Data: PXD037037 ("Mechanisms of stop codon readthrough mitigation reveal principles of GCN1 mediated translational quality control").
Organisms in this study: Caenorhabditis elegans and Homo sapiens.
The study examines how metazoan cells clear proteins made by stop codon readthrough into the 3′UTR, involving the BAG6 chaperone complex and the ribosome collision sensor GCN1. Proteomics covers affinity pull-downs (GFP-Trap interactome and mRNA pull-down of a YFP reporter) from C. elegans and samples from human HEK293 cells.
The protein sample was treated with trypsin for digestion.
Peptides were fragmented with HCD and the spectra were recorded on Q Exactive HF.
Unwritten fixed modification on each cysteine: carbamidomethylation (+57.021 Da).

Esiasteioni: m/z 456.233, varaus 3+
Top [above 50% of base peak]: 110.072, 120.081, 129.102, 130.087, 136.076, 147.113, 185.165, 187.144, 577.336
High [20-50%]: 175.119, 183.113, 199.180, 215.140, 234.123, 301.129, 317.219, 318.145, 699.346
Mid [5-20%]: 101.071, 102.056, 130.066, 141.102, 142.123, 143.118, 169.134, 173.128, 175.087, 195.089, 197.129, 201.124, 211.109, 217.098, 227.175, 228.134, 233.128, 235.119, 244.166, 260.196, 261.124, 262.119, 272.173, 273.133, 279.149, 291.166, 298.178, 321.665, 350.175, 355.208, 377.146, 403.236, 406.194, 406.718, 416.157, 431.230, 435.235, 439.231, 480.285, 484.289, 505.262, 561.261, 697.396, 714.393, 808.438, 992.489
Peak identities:
147.113  y1
260.196  y2
317.219  y3
480.285  y4
577.336  y5
714.393  y6
439.231  y7++
992.489  y8
228.134  b2
129.102  y1-H2O
130.087  y1-NH3
211.109  b2-NH3
318.145  internal-PYG
377.146  internal-NFD
416.157  internal-DYH
431.230  internal-PYGI
110.072  Imm-H
120.081  Imm-F
136.076  Imm-Y
Sequences that fit:
  INFDYHPYGIK: 0.99
PTMs: none | Monoisotopic mass: 1365.6717 Da | Intensity explained: 47% | Species: Caenorhabditis elegans | Order not shown by the fragments: I1-N2